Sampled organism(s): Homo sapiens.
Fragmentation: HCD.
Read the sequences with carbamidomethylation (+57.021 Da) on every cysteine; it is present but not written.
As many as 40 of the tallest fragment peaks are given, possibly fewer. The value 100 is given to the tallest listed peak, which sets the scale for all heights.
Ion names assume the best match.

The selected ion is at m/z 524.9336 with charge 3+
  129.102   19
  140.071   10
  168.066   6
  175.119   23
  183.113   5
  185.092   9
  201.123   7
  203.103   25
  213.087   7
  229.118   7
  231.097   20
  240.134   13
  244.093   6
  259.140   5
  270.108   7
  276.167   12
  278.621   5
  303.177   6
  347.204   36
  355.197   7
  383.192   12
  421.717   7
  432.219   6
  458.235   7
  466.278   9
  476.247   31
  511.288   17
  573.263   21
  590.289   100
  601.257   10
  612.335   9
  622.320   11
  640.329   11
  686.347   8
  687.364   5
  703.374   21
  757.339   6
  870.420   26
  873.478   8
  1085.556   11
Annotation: y5 at 590.289, y3 at 347.204, y4 at 476.247, b8 at 870.420, a2 at 203.103, y1 at 175.119, y6 at 703.374, y5-NH3 at 573.263, b2 at 231.097, y2 at 276.167, internal PDGL at 383.192, y10 at 1085.556, y8 at 873.478, y6-NH3 at 686.347, internal EKP at 355.197, y4-H2O at 458.235, internal PDG at 270.108, b2-H2O at 213.087, b7 at 757.339, internal NE at 244.093, y2-NH3 at 259.140
Sequence: TEEKPDGLINEATR
Confidence: very strong, 99%
Theoretical neutral mass: 1571.7791 Da
Cleavages seen: 10 of 13
Precursor neutral mass: 1571.779 Da